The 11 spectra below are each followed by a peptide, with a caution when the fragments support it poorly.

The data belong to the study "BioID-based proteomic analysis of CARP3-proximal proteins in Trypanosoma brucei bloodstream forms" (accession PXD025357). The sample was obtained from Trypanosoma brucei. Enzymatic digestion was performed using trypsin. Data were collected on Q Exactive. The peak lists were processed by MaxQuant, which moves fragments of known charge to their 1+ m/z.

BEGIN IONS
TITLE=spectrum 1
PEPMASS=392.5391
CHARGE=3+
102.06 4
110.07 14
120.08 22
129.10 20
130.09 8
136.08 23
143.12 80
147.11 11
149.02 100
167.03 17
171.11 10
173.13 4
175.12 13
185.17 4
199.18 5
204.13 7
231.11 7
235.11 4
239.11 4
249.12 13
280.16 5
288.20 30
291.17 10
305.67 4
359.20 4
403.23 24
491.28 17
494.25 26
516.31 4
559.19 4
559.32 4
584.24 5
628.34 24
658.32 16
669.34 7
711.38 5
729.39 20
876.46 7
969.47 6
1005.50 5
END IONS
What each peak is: 147.11 y1, 204.13 y2, 291.17 y3, 491.28 y5, 628.34 y6, 729.39 y7, 876.46 y8, 1005.50 y9, 171.11 b2, 129.10 y1-H2O, 130.09 y1-NH3, 305.67 y6-H2O++, 711.38 y7-H2O, 494.25 y9-H2O++, 143.12 a2, 231.11 int(FT-H2O), 239.11 int(TH), 249.12 int(FT), 102.06 Imm-E, 110.07 Imm-H, 120.08 Imm-F
Sequence: GIEFTHSLSGK
Conf.: 99%
PTMs: none
Backbone bonds with an ion: 8 of 10
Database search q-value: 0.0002

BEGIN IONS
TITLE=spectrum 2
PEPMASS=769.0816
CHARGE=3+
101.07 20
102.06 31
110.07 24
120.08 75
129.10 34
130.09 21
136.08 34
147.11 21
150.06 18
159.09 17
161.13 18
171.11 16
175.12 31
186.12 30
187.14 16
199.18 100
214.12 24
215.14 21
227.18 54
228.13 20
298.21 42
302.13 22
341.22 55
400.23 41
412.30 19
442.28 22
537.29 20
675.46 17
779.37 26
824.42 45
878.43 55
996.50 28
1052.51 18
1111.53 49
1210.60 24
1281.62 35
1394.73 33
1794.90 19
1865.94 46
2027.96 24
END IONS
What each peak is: 175.12 y1, 400.23 y3, 537.29 y4, 824.42 y6, 996.50 y8, 1111.53 y9, 1210.60 y10, 1281.62 y11, 1394.73 y12, 1794.90 y16, 1865.94 y17, 227.18 b2, 341.22 b3, 878.43 y7-NH3, 199.18 a2, 171.11 int(VA), 186.12 int(NV-CO), 214.12 int(NV), 228.13 int(LN), 302.13 int(ATE), 101.07 Imm-Q, 102.06 Imm-E, 110.07 Imm-H, 159.09 Imm-W
Sequence: LLNVATEAVLAVDTAWTHPQR
Conf.: 99%
PTMs: none
Backbone bonds with an ion: 13 of 20
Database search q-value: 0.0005

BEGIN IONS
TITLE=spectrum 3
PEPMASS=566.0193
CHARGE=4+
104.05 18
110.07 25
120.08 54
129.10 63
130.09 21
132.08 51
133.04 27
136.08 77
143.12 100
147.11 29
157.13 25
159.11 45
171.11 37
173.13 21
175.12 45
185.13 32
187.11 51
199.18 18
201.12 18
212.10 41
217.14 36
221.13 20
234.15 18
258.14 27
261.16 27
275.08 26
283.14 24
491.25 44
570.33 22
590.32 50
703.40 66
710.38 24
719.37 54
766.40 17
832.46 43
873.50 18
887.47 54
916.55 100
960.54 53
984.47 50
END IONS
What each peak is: 175.12 y1, 984.47 y9, 766.40 b7-H2O, 110.07 Imm-H, 120.08 Imm-F, 133.04 Imm-C(cam), 136.08 Imm-Y
Sequence: GEHIVFTYAVC(cam)PSGC(cam)GTHIR
Conf.: 60%
Other contenders: TTAGAMDAKDGLPYKC(cam)EFASK (10%); something else (30%)

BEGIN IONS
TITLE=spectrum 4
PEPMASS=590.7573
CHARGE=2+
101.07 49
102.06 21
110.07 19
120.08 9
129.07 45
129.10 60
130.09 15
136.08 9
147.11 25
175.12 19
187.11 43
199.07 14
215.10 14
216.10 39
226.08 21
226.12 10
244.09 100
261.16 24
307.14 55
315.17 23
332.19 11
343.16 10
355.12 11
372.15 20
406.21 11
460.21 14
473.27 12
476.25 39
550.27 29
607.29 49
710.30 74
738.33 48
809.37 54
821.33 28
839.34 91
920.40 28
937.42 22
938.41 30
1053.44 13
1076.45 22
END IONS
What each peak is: 147.11 y1, 261.16 y2, 332.19 y3, 476.25 y5, 607.29 y6, 738.33 y7, 809.37 y8, 937.42 y9, 244.09 b2, 372.15 b3, 129.10 y1-H2O, 130.09 y1-NH3, 315.17 y3-NH3, 920.40 y9-NH3, 460.21 y9-H2O++, 226.08 b2-H2O, 355.12 b3-NH3, 216.10 a2, 101.07 Imm-Q, 102.06 Imm-E
Sequence: NEQAMMGSANK
Conf.: 99%
PTMs: none
Backbone bonds with an ion: 8 of 10
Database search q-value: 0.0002

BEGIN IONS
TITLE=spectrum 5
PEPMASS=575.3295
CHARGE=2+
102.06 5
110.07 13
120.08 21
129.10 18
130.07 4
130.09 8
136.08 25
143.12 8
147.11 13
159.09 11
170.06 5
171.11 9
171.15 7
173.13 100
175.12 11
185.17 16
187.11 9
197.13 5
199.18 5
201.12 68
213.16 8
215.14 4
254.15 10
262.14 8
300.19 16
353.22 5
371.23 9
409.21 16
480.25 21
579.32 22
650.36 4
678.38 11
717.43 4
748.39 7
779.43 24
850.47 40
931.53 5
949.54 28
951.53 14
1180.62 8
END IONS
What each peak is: 147.11 y1, 262.14 y2, 409.21 y3, 480.25 y4, 579.32 y5, 678.38 y6, 779.43 y7, 850.47 y8, 949.54 y9, 201.12 b2, 300.19 b3, 371.23 b4, 129.10 y1-H2O, 130.09 y1-NH3, 931.53 y9-H2O, 353.22 b4-H2O, 173.13 a2, 143.12 int(VA-CO), 171.11 int(VA), 185.17 int(LV-CO), 213.16 int(LV), 120.08 Imm-F
Sequence: SLVATVVAFDK
Conf.: 99%
PTMs: none
Backbone bonds with an ion: 9 of 10
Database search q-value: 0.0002

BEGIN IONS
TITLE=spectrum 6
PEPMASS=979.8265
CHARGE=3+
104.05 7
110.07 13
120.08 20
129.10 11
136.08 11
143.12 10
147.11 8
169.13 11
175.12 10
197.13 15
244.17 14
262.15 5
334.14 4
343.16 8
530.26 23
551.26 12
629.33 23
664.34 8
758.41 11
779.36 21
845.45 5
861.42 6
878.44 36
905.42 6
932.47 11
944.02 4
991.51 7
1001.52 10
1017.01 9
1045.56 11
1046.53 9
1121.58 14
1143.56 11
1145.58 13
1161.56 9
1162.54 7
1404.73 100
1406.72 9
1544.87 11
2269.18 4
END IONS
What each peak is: 147.11 y1, 244.17 y2, 1404.73 y13, 905.42 b8, 129.10 y1-H2O, 1121.58 y21-H2O++, 334.14 int(FGE), 343.16 int(NID), 530.26 int(PVFGE), 629.33 int(PVFGEV), 104.05 Imm-M, 110.07 Imm-H, 120.08 Imm-F
Sequence: GFMNIDNLPVFGEVPPDLLAHC(cam)ASVPK
Conf.: 60%
Other contenders: something else (40%)

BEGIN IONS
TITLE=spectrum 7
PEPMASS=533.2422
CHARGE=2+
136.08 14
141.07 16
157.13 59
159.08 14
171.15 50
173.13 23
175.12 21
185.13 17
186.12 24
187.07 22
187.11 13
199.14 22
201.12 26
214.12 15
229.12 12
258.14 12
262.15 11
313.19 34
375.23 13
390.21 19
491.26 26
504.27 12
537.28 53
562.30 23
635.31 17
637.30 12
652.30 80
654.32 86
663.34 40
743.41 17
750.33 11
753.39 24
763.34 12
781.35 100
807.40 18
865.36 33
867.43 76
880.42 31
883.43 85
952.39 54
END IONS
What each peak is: 375.23 y3, 504.27 y4, 635.31 y5, 750.33 y6, 865.36 y7, 952.39 y8, 201.12 b2, 258.14 y2-H2O, 173.13 a2
Sequence: LSDDMEVEK
Conf.: 99%
PTMs: none
Backbone bonds with an ion: 6 of 8
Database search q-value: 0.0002

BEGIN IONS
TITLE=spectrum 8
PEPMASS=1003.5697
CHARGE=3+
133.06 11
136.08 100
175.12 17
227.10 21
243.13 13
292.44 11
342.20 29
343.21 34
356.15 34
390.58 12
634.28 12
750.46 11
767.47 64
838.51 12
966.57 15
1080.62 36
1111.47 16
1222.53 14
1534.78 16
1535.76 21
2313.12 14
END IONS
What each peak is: 175.12 y1, 343.21 y3, 767.47 y7, 838.51 y8, 966.57 y10, 1080.62 y11, 243.13 b2, 342.20 b3, 750.46 y7-NH3, 227.10 int(PE), 356.15 int(PEE)
Sequence: LEVLLLENNPLLLPEEVNGAAPITIAPR
Conf.: 90%
PTMs: none
Backbone bonds with an ion: 8 of 27
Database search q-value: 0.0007

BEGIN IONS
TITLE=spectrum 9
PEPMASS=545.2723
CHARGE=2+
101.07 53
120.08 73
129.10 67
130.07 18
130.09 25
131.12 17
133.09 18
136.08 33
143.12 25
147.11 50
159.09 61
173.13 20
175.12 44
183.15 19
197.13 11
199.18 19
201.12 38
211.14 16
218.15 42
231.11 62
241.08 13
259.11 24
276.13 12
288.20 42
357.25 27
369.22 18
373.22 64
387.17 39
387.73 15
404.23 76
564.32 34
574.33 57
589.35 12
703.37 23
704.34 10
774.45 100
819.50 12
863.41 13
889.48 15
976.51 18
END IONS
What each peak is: 147.11 y1, 218.15 y2, 404.23 y3, 574.33 y5, 703.37 y6, 259.11 b2, 387.17 b3, 129.10 y1-H2O, 130.09 y1-NH3, 201.12 y2-NH3, 231.11 a2, 276.13 int(FQ), 101.07 Imm-Q, 120.08 Imm-F, 159.09 Imm-W
Sequence: (pyro)-QFQEGIWAK
Conf.: 99%
PTMs: cyclisation to pyroglutamate on the N-terminus
Backbone bonds with an ion: 6 of 8
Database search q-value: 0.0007

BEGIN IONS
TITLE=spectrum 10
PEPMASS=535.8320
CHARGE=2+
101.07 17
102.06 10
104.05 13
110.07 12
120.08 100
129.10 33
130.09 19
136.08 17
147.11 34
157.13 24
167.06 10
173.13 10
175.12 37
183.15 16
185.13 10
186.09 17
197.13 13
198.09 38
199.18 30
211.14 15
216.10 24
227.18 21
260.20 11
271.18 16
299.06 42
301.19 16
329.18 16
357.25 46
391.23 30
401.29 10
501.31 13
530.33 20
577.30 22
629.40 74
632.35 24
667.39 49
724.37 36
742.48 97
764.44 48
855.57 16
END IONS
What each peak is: 175.12 y1, 401.29 y3, 530.33 y4, 629.40 y5, 742.48 y6, 855.57 y7, 216.10 b3, 329.18 b4, 271.18 y2-NH3, 198.09 b3-H2O, 301.19 a4, 102.06 Imm-E
Sequence: GSAIIVELLR
Conf.: 99%
PTMs: none
Backbone bonds with an ion: 6 of 9
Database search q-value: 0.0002

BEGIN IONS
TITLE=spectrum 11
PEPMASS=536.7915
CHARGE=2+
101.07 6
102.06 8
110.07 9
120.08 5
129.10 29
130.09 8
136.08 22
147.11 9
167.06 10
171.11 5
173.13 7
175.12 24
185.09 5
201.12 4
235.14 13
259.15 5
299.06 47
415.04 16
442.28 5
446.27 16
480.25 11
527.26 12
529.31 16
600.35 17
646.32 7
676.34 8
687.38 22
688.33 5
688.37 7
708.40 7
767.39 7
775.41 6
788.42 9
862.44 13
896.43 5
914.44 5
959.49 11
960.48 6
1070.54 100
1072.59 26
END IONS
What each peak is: 175.12 y1, 442.28 y4, 529.31 y5, 600.35 y6, 687.38 y7, 788.42 y8, 959.49 y10, 480.25 y10++, 171.11 b2, 688.33 b8
Sequence: LGNTSASGPLR
Conf.: 99%
PTMs: none
Backbone bonds with an ion: 9 of 10
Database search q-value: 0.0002